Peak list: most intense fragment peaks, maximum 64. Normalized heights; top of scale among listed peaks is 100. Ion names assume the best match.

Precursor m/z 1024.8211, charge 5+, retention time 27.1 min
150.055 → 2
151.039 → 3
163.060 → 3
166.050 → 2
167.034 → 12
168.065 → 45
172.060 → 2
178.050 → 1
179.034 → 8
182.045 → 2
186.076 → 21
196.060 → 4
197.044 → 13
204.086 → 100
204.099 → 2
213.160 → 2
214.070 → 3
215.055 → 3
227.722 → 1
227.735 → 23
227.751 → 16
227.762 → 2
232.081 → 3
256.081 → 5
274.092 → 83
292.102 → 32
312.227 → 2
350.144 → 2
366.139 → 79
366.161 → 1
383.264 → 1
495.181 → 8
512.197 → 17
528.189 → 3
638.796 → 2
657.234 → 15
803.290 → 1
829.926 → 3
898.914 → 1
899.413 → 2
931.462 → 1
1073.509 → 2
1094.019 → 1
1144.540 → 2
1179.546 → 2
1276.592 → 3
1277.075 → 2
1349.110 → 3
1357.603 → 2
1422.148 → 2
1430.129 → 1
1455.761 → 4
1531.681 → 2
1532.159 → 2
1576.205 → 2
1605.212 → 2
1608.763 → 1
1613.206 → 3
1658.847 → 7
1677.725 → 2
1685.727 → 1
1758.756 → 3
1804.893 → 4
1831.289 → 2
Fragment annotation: y10 = 1073.509 | y11 = 1144.540 | b2 = 213.160 | b3 = 312.227 | b4 = 383.264 | oxonium HexNAc-2H2O = 168.065 | oxonium HexNAc-H2O = 186.076 | oxonium HexNAc = 204.086 | oxonium NeuAc-H2O = 274.092 | oxonium NeuAc = 292.102 | oxonium HexHexNAc = 366.139 | oxonium HexHexNAcFuc = 512.197 | oxonium Hex2HexNAc = 528.189 | oxonium HexHexNAcNeuAc = 657.234 | Y1++ = 829.926 | Y2++ = 931.462 | Y0 = 1455.761 | Y1 = 1658.847 | Y1+Fuc = 1804.893
Putative IDs:
- VLVAPPSEEAN(+3663.29)TTK isolated at M+1 (good, 90%)
Modified residues: an N-glycan of composition HexNAc6Hex7Fuc1NeuAc4 on N11
Monoisotopic mass: 5118.0473 Da
Intensity explained: 72%
Backbone bonds with an ion: 3 of 13
Order not shown by the fragments: V1-L2, P5-K14

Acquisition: The protein sample was treated with trypsin for digestion. Fragmentation was carried out by HCD.